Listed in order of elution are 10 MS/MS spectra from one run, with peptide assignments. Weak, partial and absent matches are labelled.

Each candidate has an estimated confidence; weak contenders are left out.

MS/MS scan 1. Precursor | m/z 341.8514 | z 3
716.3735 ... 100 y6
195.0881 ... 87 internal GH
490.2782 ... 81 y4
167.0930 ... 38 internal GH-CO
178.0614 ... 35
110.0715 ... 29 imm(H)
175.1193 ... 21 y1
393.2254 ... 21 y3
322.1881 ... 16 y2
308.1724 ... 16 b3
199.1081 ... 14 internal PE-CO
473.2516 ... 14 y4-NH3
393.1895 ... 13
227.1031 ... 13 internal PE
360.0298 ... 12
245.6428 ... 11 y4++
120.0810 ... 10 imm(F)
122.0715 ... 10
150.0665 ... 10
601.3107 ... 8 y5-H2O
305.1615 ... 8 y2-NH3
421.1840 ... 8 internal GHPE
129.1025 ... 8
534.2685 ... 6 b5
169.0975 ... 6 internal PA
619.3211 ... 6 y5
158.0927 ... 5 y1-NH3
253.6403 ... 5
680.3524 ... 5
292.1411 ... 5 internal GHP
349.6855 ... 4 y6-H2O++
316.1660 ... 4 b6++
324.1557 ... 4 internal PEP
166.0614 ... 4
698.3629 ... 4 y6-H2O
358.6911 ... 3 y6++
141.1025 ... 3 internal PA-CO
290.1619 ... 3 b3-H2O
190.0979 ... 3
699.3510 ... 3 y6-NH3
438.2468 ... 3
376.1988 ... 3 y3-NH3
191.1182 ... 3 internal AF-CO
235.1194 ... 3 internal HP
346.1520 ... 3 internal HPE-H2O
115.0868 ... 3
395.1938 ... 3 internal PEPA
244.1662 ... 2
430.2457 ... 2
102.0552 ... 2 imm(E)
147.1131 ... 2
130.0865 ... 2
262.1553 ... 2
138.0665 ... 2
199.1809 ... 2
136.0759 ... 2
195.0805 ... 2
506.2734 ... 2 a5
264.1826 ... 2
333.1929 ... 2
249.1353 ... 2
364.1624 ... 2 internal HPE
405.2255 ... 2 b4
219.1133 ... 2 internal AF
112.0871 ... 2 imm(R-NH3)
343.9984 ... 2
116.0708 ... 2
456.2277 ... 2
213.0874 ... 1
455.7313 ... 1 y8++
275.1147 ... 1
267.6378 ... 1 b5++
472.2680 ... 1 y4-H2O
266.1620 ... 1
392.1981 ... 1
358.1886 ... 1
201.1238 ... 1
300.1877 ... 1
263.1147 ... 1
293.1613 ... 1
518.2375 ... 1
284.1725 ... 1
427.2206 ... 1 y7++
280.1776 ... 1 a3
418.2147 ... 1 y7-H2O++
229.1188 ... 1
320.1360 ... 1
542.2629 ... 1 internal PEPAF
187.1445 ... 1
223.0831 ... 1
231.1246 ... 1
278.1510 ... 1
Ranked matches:
  IGHPEPAFR: 0.99
Mods: none; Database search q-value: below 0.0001; Residues whose order the peaks leave open: none

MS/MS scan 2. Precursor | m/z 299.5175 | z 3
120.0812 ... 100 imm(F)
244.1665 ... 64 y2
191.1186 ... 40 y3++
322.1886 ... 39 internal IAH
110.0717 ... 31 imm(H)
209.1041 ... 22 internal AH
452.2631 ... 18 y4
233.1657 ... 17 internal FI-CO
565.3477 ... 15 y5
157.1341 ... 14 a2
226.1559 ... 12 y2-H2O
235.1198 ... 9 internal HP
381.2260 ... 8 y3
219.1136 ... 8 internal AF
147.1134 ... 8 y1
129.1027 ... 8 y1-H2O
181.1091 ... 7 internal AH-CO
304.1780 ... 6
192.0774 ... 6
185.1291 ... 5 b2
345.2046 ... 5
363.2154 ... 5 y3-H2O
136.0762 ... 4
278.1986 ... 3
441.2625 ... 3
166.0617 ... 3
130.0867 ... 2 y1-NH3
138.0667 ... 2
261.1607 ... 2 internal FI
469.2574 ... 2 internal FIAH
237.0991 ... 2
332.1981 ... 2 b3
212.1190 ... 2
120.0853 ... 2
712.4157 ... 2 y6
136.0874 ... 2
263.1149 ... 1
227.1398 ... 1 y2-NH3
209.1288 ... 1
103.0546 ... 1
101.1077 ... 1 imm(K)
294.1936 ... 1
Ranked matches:
  LAFIAHPK: 0.99
Mods: none; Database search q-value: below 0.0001; Residues whose order the peaks leave open: L1-A2

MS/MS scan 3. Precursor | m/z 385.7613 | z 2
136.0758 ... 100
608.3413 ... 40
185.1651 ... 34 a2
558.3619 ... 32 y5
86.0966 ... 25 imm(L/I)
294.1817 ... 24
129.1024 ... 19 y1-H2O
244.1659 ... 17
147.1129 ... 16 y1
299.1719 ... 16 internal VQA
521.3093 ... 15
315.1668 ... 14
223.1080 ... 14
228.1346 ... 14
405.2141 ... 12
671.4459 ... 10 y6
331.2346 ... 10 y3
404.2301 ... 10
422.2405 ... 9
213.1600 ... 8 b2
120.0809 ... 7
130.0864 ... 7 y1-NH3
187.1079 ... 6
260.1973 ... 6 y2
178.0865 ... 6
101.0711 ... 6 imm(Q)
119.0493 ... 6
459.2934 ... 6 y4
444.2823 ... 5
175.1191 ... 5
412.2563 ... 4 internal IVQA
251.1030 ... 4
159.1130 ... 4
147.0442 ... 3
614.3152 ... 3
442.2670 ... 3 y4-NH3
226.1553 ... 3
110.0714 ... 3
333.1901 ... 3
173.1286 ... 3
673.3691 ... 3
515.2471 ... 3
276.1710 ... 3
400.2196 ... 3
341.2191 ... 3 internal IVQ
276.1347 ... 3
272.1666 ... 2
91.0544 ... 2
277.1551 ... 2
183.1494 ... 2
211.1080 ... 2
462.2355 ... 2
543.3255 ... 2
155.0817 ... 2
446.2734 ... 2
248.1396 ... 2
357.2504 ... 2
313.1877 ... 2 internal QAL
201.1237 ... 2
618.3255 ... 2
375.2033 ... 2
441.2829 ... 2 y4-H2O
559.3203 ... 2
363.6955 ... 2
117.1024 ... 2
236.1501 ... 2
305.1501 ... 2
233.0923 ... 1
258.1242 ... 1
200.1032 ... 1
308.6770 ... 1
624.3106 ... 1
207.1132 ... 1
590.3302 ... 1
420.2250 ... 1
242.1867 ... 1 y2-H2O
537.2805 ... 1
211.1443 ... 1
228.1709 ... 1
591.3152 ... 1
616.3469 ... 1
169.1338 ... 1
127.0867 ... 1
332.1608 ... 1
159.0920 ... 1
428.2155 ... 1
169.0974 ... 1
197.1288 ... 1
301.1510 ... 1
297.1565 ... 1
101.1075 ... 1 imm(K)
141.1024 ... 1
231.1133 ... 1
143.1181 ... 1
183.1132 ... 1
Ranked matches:
  VIVQALK: 0.85
  VLVQAIK: 0.15
Mods: none; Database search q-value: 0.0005; Residues whose order the peaks leave open: none

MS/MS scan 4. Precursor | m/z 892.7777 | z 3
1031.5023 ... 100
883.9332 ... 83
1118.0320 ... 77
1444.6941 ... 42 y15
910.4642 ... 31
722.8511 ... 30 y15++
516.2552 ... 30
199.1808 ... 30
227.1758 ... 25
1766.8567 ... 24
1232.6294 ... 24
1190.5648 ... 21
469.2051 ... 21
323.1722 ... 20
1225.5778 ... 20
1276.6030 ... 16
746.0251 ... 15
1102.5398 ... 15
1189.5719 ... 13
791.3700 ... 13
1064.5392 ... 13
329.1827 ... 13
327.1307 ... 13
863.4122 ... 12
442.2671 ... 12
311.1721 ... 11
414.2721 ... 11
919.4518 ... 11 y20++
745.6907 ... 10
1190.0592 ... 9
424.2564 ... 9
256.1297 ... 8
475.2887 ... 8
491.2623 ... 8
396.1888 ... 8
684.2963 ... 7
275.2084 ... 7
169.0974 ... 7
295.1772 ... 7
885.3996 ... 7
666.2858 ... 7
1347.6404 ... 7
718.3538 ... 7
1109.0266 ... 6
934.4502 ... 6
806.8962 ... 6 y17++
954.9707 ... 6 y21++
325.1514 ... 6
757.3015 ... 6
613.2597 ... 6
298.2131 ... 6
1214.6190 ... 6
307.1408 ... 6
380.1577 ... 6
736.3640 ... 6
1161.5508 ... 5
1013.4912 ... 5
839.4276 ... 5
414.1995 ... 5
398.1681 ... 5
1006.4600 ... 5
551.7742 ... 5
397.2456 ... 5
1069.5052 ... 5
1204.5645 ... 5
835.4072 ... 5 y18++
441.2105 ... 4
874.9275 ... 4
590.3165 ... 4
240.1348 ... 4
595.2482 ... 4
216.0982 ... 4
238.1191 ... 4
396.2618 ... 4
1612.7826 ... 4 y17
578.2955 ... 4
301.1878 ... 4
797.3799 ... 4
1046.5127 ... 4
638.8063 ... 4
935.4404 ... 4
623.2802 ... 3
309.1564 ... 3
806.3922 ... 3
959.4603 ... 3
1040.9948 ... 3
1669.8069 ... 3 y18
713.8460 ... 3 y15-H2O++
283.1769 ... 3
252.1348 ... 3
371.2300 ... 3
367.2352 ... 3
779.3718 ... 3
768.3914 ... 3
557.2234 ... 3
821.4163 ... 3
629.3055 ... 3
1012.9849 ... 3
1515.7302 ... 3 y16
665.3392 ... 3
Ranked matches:
  SSTPRAPAAPAGPAAVPSEGSGGSTPGWR: 0.55

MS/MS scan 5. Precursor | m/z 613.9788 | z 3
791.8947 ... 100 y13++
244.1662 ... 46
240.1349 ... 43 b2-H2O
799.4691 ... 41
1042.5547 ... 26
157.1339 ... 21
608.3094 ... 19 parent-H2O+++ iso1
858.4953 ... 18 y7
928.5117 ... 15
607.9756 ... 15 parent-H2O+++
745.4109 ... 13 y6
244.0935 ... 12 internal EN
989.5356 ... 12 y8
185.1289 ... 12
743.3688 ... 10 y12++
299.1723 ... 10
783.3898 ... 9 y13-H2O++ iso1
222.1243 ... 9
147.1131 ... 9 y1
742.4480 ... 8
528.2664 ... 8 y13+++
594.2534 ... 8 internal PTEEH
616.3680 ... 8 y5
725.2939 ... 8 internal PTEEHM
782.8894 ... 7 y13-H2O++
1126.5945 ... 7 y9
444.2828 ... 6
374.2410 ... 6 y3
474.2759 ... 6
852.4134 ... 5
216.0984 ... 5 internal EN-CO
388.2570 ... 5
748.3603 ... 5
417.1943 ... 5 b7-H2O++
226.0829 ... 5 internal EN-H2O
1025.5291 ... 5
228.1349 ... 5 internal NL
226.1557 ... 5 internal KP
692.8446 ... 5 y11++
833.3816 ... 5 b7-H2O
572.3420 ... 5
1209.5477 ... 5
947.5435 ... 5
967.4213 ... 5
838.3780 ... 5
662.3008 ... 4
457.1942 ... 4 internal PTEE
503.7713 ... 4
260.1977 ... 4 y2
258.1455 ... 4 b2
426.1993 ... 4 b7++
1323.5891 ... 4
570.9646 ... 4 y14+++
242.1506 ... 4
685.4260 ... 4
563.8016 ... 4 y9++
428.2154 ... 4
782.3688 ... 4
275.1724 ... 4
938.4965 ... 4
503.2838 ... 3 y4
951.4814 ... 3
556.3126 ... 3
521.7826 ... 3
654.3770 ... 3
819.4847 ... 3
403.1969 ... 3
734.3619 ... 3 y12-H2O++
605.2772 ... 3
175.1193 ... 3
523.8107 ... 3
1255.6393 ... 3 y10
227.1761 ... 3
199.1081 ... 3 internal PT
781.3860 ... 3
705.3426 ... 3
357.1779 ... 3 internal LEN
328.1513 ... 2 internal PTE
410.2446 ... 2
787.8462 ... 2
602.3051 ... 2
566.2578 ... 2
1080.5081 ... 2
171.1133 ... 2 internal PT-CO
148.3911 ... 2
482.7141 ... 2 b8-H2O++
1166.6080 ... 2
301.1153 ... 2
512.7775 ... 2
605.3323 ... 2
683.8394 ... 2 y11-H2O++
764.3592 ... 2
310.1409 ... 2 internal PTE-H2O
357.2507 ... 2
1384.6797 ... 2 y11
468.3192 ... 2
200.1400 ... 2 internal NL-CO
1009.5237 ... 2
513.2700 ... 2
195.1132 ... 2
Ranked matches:
  EKPTEEHMIELENLK: 0.99
Mods: none; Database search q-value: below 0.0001; Residues whose order the peaks leave open: none
Probable second peptide in the scan: ALNEGGLQSIPK, 2+, precursor 613.84. Ions: b2 at 185.1289 | y2 at 244.1662 | b3 at 299.1723 | y3 at 357.2507 | b4 at 428.2154 | y4 at 444.2828 | y5 at 572.3420 | y6 at 685.4260 | y7 at 742.4480 | y8 at 799.4691 | y9 at 928.5117 | y10 at 1042.5547

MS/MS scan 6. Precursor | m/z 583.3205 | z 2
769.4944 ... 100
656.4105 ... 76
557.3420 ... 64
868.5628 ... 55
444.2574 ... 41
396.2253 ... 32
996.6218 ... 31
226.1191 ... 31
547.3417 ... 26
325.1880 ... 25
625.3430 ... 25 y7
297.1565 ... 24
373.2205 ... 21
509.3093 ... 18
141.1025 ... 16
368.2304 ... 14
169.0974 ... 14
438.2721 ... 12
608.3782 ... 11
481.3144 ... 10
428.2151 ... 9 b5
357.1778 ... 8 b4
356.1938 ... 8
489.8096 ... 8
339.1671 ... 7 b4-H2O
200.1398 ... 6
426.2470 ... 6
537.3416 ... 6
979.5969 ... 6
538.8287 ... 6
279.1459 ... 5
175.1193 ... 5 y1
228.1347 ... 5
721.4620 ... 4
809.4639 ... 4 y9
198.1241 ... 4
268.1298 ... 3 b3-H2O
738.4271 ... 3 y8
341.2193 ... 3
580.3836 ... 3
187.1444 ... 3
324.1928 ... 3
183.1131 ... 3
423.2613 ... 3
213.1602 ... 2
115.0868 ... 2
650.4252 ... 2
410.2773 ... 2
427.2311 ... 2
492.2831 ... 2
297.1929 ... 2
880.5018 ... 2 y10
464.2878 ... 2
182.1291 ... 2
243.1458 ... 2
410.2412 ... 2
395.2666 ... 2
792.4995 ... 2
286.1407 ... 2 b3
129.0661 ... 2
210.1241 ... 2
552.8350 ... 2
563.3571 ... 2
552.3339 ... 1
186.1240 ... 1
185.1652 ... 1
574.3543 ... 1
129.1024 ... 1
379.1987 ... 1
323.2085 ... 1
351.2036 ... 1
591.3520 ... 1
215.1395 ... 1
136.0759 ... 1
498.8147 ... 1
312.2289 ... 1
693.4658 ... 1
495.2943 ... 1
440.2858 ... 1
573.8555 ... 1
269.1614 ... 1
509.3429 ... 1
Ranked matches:
  (+42.01)-AATAALPGPAAGR: 0.90
Mods: acetylation on the N-terminus; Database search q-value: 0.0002; Residues whose order the peaks leave open: A1-T3, P7-G12
Probable second peptide in the scan: APQVLVLAPTR, 2+, precursor 582.86. Ions: b2 at 169.0974 | b3 at 297.1565 | y3 at 373.2205 | b4 at 396.2253 | y4 at 444.2574 | b5 at 509.3093 | y5 at 557.3420 | b6 at 608.3782 | y6 at 656.4105 | b7 at 721.4620 | y7 at 769.4944 | b8 at 792.4995 | y8 at 868.5628 | y9 at 996.6218

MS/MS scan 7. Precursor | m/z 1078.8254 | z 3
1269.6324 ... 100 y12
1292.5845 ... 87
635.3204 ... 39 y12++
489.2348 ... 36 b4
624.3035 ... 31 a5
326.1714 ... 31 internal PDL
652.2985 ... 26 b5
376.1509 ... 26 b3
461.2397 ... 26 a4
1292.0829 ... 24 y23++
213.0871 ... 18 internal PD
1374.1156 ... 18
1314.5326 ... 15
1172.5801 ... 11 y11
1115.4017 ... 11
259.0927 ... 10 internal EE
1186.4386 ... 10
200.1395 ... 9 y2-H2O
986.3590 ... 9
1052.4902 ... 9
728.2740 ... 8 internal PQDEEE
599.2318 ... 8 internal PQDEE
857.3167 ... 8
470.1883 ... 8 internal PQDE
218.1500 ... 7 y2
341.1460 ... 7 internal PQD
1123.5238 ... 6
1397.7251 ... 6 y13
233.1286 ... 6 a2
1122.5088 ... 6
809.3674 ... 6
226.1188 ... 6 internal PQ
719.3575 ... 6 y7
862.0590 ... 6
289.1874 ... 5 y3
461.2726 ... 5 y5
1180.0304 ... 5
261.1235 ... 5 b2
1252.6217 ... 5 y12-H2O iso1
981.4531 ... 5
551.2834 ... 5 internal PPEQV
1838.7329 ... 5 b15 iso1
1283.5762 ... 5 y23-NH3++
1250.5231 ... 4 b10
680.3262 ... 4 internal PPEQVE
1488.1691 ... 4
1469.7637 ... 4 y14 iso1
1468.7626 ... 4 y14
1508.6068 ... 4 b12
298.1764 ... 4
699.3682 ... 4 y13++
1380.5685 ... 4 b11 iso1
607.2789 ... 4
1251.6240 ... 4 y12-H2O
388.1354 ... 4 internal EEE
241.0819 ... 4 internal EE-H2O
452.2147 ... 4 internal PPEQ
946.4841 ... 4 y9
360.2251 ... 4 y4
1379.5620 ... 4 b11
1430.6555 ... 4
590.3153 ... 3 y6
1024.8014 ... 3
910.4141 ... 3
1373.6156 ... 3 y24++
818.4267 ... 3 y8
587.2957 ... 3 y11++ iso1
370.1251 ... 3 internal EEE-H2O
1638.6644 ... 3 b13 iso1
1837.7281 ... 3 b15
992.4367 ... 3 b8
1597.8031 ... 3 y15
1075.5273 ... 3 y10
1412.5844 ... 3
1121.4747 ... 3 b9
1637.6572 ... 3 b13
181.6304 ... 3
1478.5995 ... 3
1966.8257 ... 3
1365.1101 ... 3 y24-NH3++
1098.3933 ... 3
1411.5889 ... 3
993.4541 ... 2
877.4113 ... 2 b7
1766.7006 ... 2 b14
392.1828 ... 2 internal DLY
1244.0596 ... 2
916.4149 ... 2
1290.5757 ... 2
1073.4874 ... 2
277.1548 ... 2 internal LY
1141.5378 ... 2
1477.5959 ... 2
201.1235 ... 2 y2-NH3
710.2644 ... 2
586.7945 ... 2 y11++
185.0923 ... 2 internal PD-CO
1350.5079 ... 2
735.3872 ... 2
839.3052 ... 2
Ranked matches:
  YPDLYPQDEEEEEEAKPPEQVEETAAAK: 0.98
Mods: none; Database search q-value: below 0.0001; Residues whose order the peaks leave open: Y1-P2, P6-Q7, A27-K28

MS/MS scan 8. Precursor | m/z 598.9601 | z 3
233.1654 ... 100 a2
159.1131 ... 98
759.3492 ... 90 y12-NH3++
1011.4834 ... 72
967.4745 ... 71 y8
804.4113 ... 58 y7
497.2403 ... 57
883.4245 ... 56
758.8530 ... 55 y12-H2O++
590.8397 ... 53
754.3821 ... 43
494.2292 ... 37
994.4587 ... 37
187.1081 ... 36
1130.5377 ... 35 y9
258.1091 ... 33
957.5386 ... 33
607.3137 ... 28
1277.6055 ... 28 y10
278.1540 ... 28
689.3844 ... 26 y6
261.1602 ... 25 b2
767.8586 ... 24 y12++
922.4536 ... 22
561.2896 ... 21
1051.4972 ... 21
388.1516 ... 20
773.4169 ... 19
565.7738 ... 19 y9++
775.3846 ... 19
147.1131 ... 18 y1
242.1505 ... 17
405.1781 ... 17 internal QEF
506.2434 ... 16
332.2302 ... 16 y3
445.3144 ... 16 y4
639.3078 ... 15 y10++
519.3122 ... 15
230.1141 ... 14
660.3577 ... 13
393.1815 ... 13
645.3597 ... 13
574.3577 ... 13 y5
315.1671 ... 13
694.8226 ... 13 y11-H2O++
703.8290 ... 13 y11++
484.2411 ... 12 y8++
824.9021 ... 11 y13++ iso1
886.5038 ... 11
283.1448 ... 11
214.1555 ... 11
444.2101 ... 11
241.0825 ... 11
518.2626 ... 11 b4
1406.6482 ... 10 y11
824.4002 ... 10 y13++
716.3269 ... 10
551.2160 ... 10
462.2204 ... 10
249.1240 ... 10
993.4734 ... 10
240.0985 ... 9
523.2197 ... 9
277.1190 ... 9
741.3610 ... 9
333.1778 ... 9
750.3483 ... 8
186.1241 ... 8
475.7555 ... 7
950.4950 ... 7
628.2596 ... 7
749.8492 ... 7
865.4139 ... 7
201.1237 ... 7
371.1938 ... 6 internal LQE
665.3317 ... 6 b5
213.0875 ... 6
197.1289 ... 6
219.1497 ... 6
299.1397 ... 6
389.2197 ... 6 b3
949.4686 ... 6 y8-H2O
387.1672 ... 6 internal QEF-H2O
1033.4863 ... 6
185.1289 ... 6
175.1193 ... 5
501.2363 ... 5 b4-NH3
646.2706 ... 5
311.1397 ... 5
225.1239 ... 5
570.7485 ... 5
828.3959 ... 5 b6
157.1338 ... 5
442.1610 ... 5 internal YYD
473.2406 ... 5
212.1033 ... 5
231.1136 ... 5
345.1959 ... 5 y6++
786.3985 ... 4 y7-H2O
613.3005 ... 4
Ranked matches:
  FLQEFYYDDELGKK: 0.99
Mods: none; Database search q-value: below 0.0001; Residues whose order the peaks leave open: G12-K13
Probable second peptide in the scan: SVQEFLTDMK, 2+, precursor 599.30. Ions: b2 at 187.1081 | y2 at 278.1540 | b3 at 315.1671 | y3 at 393.1815 | b4 at 444.2101 | y4 at 494.2292 | y5 at 607.3137 | y6 at 754.3821 | y7 at 883.4245 | y8 at 1011.4834

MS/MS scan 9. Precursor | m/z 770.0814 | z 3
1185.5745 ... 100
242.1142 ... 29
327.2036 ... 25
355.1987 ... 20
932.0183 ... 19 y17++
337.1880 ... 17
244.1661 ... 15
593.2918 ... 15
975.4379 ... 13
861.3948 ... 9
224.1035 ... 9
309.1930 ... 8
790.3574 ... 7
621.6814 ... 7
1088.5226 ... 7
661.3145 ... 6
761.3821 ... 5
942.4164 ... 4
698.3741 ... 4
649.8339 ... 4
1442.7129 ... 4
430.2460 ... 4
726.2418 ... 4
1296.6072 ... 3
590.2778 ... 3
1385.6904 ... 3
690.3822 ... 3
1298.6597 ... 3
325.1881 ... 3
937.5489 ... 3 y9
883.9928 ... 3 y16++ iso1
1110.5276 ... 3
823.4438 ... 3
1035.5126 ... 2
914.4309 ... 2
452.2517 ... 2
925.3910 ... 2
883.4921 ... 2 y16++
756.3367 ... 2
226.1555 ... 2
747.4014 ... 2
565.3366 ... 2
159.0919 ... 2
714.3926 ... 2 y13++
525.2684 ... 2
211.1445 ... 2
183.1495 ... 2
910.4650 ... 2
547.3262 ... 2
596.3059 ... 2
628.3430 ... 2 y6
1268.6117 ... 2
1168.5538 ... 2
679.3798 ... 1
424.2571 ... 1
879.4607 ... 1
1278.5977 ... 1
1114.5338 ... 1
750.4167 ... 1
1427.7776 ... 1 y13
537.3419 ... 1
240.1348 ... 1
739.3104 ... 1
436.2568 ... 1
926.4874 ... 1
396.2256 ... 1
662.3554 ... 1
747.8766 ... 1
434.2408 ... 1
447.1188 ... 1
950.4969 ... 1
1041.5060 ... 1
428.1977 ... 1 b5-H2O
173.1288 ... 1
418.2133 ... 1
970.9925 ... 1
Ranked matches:
  GMGSLPPLQPQQHPVLPVAGER: 0.60

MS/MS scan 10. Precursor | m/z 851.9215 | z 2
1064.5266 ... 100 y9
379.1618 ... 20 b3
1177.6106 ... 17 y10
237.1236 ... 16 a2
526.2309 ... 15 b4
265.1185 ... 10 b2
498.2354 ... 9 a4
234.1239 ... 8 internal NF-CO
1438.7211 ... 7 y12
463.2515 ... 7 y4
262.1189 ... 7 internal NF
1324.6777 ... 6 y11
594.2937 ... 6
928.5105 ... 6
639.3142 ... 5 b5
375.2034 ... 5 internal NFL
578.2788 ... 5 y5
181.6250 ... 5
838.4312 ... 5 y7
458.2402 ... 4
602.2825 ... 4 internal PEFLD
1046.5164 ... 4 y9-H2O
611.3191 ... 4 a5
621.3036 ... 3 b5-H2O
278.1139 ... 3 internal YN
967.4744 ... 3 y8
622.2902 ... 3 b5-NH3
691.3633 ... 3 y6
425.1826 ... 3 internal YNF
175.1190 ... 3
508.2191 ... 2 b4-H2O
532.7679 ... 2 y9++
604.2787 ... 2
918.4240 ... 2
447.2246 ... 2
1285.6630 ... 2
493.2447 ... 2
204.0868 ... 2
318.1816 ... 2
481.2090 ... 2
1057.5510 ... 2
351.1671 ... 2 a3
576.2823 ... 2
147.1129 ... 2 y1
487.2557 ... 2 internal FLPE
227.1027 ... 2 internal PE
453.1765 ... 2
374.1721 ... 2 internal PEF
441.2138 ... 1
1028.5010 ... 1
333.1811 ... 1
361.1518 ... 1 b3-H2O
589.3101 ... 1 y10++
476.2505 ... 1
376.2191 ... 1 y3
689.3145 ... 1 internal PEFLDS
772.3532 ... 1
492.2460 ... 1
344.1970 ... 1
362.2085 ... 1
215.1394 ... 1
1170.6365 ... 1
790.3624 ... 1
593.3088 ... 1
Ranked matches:
  TYNFLPEFLDSTQK: 0.99
Mods: none; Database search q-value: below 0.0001; Residues whose order the peaks leave open: T1-Y2, T12-Q13

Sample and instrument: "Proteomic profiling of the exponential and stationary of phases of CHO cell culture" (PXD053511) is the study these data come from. The sample analysed here came from Cricetulus griseus. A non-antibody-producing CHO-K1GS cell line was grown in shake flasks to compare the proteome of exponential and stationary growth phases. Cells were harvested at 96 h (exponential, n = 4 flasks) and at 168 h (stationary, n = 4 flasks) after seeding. Conditions of this sample: strain: CHO-K1GS (non-antibody producing); material: cell pellet; medium: CD FortiCHO with 4 mM L-glutamine; treatment: cycloheximide before harvest; dose: 100 µg/ml for 5 min; time: 96 h (exponential phase). Digestion enzyme: trypsin. Note that the data were acquired on Orbitrap Eclipse with HCD fragmentation.